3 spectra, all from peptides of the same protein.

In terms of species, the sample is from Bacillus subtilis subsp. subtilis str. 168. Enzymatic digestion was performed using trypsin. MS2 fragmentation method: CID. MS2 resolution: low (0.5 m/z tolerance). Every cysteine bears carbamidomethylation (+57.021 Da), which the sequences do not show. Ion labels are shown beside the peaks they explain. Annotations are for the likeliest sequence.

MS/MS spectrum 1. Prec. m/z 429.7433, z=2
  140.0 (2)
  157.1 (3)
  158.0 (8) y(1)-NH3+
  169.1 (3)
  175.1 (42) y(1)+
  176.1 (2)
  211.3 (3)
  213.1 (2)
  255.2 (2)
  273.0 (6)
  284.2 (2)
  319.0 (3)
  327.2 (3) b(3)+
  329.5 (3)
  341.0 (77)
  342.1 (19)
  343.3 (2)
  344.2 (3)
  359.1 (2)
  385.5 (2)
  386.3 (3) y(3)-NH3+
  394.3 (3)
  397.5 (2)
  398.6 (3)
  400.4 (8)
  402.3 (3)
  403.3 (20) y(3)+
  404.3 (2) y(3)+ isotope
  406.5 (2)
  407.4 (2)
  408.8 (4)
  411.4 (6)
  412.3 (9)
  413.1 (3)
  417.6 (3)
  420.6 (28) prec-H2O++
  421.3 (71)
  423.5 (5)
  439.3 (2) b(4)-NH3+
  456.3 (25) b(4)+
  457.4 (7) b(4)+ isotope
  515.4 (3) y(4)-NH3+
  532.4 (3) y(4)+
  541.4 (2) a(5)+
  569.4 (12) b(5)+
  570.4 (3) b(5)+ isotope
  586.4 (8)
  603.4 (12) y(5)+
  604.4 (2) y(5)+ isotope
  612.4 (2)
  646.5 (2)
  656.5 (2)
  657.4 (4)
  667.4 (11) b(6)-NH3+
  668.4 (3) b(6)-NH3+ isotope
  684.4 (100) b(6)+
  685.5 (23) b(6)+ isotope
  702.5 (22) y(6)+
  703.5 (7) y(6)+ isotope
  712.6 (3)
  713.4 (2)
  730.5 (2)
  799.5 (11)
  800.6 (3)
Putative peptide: RVAELDR
Reliability: near certain, 99%

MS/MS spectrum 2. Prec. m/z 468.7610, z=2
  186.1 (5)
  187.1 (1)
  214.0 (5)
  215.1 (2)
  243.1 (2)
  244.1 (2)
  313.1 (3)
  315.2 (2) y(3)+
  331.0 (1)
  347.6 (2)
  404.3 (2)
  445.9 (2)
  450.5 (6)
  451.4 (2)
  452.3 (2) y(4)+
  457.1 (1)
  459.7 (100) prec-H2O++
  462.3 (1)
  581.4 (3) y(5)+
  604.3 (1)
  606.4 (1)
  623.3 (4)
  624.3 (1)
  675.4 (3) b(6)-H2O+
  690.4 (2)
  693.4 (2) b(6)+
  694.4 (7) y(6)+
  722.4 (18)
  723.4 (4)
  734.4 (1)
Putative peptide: ELLEHAPK
Reliability: near certain, 99%

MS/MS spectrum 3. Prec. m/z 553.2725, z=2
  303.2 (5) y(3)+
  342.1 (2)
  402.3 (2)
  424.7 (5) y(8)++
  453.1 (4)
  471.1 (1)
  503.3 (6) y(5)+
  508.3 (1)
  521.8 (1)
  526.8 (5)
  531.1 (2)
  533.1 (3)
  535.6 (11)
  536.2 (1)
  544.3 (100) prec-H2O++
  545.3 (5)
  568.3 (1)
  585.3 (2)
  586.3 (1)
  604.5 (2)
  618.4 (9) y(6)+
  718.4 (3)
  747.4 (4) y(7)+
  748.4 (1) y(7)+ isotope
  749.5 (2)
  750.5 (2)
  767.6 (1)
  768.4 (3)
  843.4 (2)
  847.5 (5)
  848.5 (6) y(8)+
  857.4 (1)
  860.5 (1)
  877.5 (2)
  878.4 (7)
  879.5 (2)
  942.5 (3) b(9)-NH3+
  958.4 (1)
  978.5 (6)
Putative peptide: QETEDSIGVK
Reliability: near certain, 99%

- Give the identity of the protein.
  Probable 2-ketogluconate reductase (yvcT, O32264).

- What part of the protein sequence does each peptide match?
  ELLEHAPK (62-69), RVAELDR (120-126), QETEDSIGVK (184-193).

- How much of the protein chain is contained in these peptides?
  8% of the protein: 25 of 325 residues.